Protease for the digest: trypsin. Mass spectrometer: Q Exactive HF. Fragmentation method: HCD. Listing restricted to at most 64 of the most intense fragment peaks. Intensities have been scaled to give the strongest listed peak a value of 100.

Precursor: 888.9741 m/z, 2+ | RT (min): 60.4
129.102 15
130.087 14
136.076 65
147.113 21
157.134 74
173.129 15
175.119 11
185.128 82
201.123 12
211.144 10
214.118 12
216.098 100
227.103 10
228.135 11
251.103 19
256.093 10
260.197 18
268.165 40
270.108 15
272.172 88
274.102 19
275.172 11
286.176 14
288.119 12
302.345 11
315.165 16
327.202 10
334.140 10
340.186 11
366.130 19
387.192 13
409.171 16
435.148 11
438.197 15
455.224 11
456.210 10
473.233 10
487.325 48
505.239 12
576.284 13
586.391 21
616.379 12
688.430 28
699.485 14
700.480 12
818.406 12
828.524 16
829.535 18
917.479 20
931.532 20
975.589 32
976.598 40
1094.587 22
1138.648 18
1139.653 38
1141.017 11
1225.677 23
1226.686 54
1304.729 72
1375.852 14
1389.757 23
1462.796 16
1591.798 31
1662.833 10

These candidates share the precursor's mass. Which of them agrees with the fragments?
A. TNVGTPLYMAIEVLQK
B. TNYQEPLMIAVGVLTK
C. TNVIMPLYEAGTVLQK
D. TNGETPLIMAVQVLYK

A, peptide TNVGTPLYMAIEVLQK.

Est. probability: 90%
Marked peaks: {"y1-H2O": 129.102, "y1-NH3": 130.087, "immonium Y": 136.076, "y1": 147.113, "b2": 216.098, "y2": 275.172, "b3": 315.165, "b5-H2O": 455.224, "b5-NH3": 456.210, "b5": 473.233, "y4": 487.325, "internal PLYMA": 576.284, "y8": 931.532, "y9": 1094.587, "y11": 1304.729, "y13": 1462.796}